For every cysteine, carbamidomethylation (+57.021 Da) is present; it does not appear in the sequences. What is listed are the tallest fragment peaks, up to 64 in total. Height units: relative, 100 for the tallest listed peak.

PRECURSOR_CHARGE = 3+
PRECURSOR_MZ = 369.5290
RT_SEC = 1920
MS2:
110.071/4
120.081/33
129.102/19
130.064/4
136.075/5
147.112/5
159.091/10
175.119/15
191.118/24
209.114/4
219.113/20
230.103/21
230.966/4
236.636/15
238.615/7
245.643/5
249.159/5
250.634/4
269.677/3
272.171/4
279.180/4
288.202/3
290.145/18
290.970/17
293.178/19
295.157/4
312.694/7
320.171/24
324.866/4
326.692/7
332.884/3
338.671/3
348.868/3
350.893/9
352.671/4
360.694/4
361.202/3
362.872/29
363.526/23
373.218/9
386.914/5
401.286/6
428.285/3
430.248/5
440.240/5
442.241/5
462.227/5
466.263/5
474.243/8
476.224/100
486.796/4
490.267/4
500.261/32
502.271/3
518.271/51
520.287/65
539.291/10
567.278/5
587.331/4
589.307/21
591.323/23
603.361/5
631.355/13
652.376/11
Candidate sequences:
* RYPTLWDR, probability 99%
Mods: none | Formula: C51H75N15O13 | Theoretical neutral mass: 1105.5669 Da | Mass error: -1.5 ppm | Explained intensity: 44% | Backbone bonds with an ion: 6 of 7 | Precursor neutral mass: 1105.565 Da | Residues whose order the peaks leave open: R1-Y2
Fragment ions:
136.075 Y immonium
159.091 W immonium
175.119 y1
209.114 b3^2
230.103 y3-17^2
238.615 y3^2
250.634 b4-18^2
290.145 y2
295.157 y4^2
320.171 b2
363.526 precursor-18^3
476.224 y3
500.261 b4-18
518.271 b4
589.307 y4
603.361 a5
631.355 b5

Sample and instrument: Conditions of this sample: run type: standard. MS2 fragmentation method: HCD. These are synthetic peptides, not a digest.